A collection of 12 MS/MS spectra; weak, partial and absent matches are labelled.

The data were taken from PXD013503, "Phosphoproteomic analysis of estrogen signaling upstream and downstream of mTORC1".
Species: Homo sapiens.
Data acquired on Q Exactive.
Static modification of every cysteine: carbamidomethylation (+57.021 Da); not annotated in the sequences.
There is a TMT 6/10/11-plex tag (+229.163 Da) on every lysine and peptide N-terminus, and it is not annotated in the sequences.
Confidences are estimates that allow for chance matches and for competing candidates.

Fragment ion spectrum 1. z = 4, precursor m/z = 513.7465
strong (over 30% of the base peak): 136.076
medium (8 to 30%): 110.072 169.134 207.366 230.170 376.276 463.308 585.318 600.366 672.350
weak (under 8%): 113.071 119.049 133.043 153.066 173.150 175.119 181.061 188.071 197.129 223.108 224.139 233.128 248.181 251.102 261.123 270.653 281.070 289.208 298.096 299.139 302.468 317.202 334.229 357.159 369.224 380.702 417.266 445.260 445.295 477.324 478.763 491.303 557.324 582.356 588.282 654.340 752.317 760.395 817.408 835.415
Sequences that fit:
1) SQS[Phospho]ASYYPVCHSK | likely
2) SQSAS[Phospho]YYPVCHSK | long shot
Localization is not certain.
From protein: Protein TANC2 (TANC2, Q9HCD6)
Organism: Homo sapiens
Peak assignments (best match): imm. Y at 136.076, y2 at 463.308, y1 at 376.276, intact tag at 230.170, internal PV-CO at 169.134, b4-H3PO4 at 585.318, y3 at 600.366, imm. H at 110.072, b5-H3PO4 at 672.350, b1 at 317.202, internal SY-CO at 223.108, internal PV at 197.129, internal CH at 298.096, b2 at 445.260, internal PVC at 357.159, y4 at 760.395, imm. C(cam) at 133.043, b6-H3PO4 at 835.415, internal YP at 261.123, y6++ at 478.763, internal YP-CO at 233.128, b5-H2O at 752.317, internal SY at 251.102, y2-H2O at 445.295, y4++ at 380.702, a1 at 289.208, a2 at 417.266, y3-H2O at 582.356

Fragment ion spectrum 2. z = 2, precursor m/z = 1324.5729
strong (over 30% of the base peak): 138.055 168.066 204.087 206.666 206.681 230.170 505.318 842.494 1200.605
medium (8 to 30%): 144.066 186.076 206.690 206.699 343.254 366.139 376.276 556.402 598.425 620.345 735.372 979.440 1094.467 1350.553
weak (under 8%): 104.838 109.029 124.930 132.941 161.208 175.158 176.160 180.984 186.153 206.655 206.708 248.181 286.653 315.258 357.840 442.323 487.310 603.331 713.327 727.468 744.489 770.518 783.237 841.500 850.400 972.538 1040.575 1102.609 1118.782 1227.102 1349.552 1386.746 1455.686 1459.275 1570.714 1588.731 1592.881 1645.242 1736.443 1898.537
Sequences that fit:
1) LVREDENDAS[Phospho]DDEDDDEK via the M+1 peak | near certain
Formula: C97[13C]8H166N25[15N]2O50P
Calculated monoisotopic mass: 2646.1224 Da
From protein: PAX3- and PAX7-binding protein 1 (PAXBP1, Q9Y5B6)
Organism: Homo sapiens
Peak assignments: intact tag at 230.170, y2 at 505.318, b8 at 1200.605, b5 at 842.494, y1 at 376.276, y3 at 620.345, y4 at 735.372, y7 at 1094.467, b1 at 343.254, y6 at 979.440, y10-H3PO4 M+1 at 1350.553, b3 at 598.425, b4 at 727.468, y10-H3PO4 at 1349.552, y5 at 850.400, y2-H2O at 487.310, b11-H3PO4 at 1455.686, b12-H3PO4 at 1570.714, a1 at 315.258, b2 at 442.323

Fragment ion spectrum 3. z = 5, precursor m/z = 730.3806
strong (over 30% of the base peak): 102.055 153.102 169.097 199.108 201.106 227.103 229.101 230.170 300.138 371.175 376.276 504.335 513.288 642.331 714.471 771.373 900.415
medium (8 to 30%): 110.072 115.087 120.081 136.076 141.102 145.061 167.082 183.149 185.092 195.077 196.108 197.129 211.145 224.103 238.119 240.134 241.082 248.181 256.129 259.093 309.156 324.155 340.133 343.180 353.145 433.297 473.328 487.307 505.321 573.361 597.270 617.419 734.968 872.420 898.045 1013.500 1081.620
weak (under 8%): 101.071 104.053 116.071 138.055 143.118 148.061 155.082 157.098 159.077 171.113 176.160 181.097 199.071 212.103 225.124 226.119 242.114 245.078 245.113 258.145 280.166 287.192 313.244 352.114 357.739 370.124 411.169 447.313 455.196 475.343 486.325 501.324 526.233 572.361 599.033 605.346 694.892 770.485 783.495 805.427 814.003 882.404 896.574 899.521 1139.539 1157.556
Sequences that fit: no peptide assigned

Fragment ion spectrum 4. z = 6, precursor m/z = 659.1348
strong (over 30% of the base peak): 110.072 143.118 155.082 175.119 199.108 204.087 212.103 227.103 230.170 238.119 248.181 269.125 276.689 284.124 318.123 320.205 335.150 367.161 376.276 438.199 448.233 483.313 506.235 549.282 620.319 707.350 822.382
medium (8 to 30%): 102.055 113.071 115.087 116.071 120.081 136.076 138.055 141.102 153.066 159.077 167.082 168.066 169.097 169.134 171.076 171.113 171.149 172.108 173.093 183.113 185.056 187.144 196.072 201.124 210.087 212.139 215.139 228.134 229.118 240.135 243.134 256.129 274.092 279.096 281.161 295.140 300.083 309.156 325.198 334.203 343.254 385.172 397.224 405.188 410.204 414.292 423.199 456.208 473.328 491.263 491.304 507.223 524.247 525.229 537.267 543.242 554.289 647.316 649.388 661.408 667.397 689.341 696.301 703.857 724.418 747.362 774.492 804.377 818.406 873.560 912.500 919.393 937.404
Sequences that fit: no confident match

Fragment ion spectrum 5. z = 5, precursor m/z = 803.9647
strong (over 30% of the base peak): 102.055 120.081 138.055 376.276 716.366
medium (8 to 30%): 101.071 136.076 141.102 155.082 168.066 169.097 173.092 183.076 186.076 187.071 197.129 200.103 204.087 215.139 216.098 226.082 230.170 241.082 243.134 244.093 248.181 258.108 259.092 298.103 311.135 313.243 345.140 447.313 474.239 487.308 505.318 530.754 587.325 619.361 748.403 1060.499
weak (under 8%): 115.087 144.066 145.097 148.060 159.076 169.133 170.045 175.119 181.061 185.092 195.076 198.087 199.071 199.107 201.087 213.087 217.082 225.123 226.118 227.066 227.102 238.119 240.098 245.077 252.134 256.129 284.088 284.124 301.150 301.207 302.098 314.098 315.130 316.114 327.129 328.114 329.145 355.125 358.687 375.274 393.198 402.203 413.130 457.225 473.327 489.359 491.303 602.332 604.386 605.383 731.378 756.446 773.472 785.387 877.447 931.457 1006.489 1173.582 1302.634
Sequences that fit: none found

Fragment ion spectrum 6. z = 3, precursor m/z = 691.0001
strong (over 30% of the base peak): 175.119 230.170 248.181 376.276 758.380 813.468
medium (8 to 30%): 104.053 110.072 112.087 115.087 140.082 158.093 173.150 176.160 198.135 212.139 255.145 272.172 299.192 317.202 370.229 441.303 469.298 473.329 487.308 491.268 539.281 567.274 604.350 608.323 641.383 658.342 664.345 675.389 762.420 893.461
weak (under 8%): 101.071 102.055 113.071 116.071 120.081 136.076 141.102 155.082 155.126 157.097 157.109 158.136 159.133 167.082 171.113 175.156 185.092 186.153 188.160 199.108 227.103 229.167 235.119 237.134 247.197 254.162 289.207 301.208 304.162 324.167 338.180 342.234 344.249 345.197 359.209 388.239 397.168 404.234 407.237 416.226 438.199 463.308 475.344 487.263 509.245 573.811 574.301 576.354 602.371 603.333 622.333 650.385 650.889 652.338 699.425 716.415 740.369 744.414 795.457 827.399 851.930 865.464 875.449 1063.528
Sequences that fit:
1) SSSIASMPRS[Phospho]PSSAGSPR | near certain
Formula: C78[13C]4H141N25[15N]O32PS
Calculated monoisotopic mass: 2069.9768 Da
From protein: RING finger protein 223 (RNF223, E7ERA6)
Organism: Homo sapiens
Peak assignments: intact tag at 230.170, y8 at 758.380, y1 at 175.119, y2-NH3 at 255.145, b10-H3PO4++ at 608.323, y2 at 272.172, b6 at 762.420, imm. R-NH3 at 112.087, prec-H3PO4+++ at 658.342, b1 at 317.202, imm. M at 104.053, y1-NH3 at 158.093, b5 at 675.389, b3 at 491.268, b4 at 604.350, b7 at 893.461, b6-H2O at 744.414, b7-H2O at 875.449, y9-H3PO4 at 827.399, y2-H2O at 254.162, b9++ at 573.811, a1 at 289.207, y6 at 574.301, y8-H2O at 740.369, b2 at 404.234, y1-H2O at 157.109, y5 at 487.263, y4 at 416.226, a4 at 576.354, a7 at 865.464

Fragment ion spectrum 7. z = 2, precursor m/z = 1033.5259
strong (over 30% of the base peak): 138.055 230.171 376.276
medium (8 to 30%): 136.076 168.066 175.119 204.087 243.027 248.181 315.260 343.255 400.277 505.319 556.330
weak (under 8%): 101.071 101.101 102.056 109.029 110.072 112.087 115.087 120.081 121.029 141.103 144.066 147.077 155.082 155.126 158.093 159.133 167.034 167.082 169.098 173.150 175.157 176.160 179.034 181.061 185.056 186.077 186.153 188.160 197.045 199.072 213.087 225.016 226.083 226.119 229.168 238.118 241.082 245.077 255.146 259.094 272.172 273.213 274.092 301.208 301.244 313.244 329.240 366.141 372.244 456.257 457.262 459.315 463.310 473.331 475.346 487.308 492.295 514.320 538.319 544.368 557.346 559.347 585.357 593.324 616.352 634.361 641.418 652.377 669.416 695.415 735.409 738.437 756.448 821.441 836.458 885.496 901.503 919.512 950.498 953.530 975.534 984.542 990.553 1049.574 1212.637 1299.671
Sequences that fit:
1) IGSS[Phospho]LSYVNTTEEK | likely
2) IGS[Phospho]SLSYVNTTEEK | long shot
Localization is not certain.
From protein: Ubiquitin carboxyl-terminal hydrolase 32 (USP32, Q8NFA0)
Organism: Homo sapiens
Peak assignments (best match): intact tag at 230.171, y1 at 376.276, b1 at 343.255, a1 at 315.260, y2 at 505.319, b2 at 400.277, b4-H3PO4 at 556.330, imm. Y at 136.076, b3 at 487.308, y3 at 634.361, y6 at 950.498, y5 at 836.458, y4 at 735.409, imm. E at 102.056, b5-H3PO4 at 669.416, y9 at 1299.671, y8 at 1212.637, a3 at 459.315, y7 at 1049.574, y3-H2O at 616.352, prec-H3PO4++ at 984.542, b7-H3PO4 at 919.512, b6-H3PO4 at 756.448

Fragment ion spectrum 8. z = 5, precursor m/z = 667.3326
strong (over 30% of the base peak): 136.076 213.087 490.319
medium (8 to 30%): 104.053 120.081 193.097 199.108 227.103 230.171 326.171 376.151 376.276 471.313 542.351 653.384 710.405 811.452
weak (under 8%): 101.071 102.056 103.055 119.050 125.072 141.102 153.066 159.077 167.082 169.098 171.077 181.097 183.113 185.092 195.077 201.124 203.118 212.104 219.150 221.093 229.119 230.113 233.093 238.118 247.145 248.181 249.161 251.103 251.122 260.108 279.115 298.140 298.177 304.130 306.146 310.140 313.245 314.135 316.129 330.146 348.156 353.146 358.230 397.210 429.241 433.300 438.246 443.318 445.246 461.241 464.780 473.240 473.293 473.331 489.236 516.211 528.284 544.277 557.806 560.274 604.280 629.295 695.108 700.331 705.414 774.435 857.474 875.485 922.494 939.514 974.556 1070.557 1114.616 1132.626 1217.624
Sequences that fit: unassigned

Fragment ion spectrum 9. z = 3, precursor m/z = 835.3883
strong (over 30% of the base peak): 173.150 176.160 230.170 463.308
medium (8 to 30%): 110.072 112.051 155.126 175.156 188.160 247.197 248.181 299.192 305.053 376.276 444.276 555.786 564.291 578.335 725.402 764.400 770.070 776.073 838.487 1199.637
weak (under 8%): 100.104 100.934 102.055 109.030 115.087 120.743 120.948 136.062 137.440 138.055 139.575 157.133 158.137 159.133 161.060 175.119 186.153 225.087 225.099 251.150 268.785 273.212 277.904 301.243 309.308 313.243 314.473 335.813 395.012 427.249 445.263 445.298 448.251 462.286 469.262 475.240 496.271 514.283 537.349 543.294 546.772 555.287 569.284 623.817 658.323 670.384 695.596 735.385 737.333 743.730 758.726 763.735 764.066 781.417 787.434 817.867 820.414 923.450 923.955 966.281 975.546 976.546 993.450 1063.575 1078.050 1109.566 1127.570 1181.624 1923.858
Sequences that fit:
1) SQS[Phospho]RERGDHS[Phospho]HLFDSK | toss-up
2) S[Phospho]QSRERGDHS[Phospho]HLFDSK | toss-up
Localization is not certain.
From protein: RNA-binding protein 12B (RBM12B, Q8IXT5)
Organism: Homo sapiens
Peak assignments (best match): y2 at 463.308, intact tag at 230.170, y1 at 376.276, y4 at 725.402, b8-H3PO4++ at 564.291, y3 at 578.335, imm. H at 110.072, y5 at 838.487, y8-H3PO4 at 1181.624, b2-H2O at 427.249, y6 M+1 at 976.546, y6 at 975.546, y2-H2O at 445.298, b4-H3PO4 at 670.384, b8-H3PO4 at 1127.570, b2 at 445.263, b3-H3PO4 at 514.283, imm. E at 102.055

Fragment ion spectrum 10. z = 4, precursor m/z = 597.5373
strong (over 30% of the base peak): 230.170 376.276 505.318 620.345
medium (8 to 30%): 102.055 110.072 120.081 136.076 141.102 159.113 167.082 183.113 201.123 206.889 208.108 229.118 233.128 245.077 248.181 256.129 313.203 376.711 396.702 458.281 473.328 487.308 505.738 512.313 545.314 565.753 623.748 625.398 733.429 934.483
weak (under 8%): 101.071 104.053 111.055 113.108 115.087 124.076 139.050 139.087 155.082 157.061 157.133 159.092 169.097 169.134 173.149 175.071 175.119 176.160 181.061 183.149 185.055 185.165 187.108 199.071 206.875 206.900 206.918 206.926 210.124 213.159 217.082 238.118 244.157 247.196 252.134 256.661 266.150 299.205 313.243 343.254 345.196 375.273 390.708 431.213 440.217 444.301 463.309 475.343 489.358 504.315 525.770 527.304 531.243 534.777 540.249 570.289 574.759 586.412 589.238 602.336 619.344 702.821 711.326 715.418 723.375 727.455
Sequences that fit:
1) RGS[Phospho]IS[Phospho]SMSSVSSVLDEK | very likely
2) RGS[Phospho]ISS[Phospho]MSSVSSVLDEK | long shot
Localization is not certain.
Formula: C87[13C]8H167N23[15N]2O39P2S
Calculated monoisotopic mass: 2386.1258 Da
From protein: Rabenosyn-5 (RBSN, Q9H1K0)
Organism: Homo sapiens
Peak assignments (best match): y1 at 376.276, y3 at 620.345, y2 at 505.318, intact tag at 230.170, y4 at 733.429, b4-H3PO4++ at 313.203, b4-H3PO4 at 625.398, y2-H2O at 487.308, imm. E at 102.055, b7-H3PO4++ at 505.738, b5-H3PO4++ at 396.702, b3-H3PO4 at 512.313, y3-H2O at 602.336, b8-H2O++ at 589.238, b6-H3PO4++ at 440.217, imm. M at 104.053, b3-H3PO4++ at 256.661, y4-H2O at 715.418, b4 at 723.375, y2-H2O++ at 244.157

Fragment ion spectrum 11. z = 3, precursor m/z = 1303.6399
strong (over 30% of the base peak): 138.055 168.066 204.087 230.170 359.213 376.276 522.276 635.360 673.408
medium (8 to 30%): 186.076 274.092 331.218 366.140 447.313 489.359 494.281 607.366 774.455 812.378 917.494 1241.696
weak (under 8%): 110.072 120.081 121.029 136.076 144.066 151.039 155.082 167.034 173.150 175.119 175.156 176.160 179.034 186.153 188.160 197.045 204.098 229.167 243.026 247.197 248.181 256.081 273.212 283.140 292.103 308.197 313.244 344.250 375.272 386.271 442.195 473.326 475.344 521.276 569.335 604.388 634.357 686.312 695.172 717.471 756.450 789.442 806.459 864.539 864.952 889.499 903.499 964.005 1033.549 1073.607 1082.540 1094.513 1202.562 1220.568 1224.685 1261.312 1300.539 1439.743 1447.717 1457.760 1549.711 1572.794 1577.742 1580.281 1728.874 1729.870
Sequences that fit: no peptide assigned

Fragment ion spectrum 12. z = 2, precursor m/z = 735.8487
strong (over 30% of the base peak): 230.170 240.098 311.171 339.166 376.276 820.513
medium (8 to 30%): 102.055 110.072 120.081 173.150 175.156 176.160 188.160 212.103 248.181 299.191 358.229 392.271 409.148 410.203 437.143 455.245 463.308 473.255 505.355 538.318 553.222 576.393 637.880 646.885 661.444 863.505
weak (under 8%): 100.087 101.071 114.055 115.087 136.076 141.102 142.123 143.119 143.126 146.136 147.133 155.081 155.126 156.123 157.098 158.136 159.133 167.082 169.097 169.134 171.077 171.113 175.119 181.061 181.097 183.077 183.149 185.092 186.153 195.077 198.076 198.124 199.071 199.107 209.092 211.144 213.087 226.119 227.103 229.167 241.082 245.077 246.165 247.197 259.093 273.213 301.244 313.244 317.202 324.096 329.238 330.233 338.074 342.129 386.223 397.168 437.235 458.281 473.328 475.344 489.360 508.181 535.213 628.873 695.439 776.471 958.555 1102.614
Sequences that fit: no peptide assigned